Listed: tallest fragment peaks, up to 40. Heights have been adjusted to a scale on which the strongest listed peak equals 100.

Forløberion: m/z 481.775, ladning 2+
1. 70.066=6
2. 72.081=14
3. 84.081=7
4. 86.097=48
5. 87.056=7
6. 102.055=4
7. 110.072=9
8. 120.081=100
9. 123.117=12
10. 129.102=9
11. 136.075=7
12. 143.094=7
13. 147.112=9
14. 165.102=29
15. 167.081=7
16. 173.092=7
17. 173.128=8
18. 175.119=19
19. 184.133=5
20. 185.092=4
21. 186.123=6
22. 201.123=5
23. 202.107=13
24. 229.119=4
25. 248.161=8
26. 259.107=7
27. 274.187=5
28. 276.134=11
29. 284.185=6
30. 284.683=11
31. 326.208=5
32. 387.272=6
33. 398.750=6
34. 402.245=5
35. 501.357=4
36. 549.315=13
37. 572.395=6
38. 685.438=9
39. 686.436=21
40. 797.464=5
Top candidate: LSNVFAGVR
Estimated probability: 99%
Modified residues: none
Theoretical neutral mass: 961.5345 Da
Matched intensity: 50%
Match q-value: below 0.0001
Species: Mus musculus
Residues whose order the peaks leave open: L1-S2, N3-V4, A6-G7
Peak labels: immonium F 120.081, immonium L/I 86.097, y1 175.119, immonium V 72.081, y5 549.315, int FAG 276.134, a2 173.128, immonium N 87.056, y4 402.245, y2 274.187, b2 201.123

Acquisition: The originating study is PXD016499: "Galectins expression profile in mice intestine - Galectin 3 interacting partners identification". The sample was prepared from Mus musculus. Enzyme: trypsin. Peptide fragmentation: HCD.